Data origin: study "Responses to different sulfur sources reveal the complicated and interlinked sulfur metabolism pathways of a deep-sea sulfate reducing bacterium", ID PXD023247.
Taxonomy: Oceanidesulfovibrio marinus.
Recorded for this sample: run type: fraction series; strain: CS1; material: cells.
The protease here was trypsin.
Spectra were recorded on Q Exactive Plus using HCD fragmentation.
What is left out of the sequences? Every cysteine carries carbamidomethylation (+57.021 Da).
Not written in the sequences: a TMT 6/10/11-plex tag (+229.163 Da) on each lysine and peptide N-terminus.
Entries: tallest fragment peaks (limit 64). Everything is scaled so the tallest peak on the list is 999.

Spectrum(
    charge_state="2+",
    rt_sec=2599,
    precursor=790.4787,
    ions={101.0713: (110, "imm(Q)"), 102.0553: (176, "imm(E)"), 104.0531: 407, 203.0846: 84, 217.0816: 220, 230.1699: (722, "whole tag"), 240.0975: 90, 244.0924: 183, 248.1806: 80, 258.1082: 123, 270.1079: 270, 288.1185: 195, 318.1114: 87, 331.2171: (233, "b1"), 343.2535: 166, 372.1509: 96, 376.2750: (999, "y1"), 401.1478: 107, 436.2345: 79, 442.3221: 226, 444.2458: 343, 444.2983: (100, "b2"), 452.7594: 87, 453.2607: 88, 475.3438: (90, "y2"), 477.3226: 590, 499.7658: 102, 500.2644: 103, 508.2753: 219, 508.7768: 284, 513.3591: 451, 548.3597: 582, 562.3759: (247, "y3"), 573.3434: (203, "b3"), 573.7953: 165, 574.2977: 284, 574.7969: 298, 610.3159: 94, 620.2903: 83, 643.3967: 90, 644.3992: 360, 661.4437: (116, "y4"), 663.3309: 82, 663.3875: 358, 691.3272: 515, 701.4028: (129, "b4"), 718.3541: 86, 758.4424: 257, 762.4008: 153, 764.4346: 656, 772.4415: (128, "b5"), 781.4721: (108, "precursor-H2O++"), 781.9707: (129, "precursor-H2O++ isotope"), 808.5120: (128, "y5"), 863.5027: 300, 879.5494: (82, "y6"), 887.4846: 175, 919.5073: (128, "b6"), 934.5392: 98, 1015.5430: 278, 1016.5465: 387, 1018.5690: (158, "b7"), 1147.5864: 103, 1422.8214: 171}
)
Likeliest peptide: TLEQAFVSVK
Conf.: 99%
PTMs: only the fixed ones | Chemical formula: C67[13C]8H124N14[15N]2O20 | Calculated mass: 1578.9387 Da | Precursor error: +2.6 ppm | Explained intensity: 28% | Cleavages seen: 9 of 9 | Source protein: FlgO domain-containing protein (DQK91_11880, A0A6P1ZJI6) | Species: Oceanidesulfovibrio marinus | Order taken from the database: none
Probably mixed in: IVAMNEQMADTAVTDATK, charge 3, m/z 789.75; its peaks: 442.3221 (b2) | 477.3226 (y2) | 513.3591 (b3) | 548.3597 (y3) | 644.3992 (b4) | 663.3875 (y4) | 758.4424 (b5) | 764.4346 (y5) | 863.5027 (y6) | 887.4846 (b6) | 934.5392 (y7) | 1015.5430 (b7)